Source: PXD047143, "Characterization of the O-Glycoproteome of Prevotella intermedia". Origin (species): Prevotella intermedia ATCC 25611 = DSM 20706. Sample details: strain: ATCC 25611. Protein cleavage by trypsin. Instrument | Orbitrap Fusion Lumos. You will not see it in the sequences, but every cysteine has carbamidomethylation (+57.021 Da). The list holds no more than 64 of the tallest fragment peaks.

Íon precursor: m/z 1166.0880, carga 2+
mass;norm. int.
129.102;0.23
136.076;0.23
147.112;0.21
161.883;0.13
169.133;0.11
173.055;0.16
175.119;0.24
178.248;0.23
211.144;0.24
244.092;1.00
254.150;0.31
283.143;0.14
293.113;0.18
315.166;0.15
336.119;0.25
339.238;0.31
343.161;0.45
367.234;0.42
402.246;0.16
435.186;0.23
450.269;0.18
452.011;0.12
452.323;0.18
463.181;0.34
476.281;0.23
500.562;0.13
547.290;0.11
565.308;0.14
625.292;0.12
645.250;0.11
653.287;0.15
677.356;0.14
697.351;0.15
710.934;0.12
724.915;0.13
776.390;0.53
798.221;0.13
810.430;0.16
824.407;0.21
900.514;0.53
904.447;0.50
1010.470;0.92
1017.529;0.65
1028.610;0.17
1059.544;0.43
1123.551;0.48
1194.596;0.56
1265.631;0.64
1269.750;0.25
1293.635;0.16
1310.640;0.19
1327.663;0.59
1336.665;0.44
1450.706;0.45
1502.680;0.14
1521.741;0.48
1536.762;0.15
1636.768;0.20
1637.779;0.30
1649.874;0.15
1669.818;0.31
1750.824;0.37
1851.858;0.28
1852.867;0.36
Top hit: IPVGLTNDANAAAIGEMQYGVAR
Estimated probability: 99%
Modifications: none
Chemical formula: C100H163N29O33S
Precursor error: -3.2 ppm
Share of listed intensity explained: 43%
Cleavages seen: 16 of 22
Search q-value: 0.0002
Neutral mass: 2330.161 Da
Termini: one end was not made by the enzyme
Marked peaks: y1 175.119, y4 402.246, y5 565.308, y7 824.407, y9 1010.470, y10 1123.551, y11 1194.596, y12 1265.631, y13 1336.665, y14 1450.706, y15 1521.741, y16 1636.768, y17 1750.824, y18 1851.858, b2 211.144, b4 367.234, b8 810.430, a4 339.238, internal PVG 254.150, immonium Y 136.076, y16 isotope 1637.779, y18 isotope 1852.867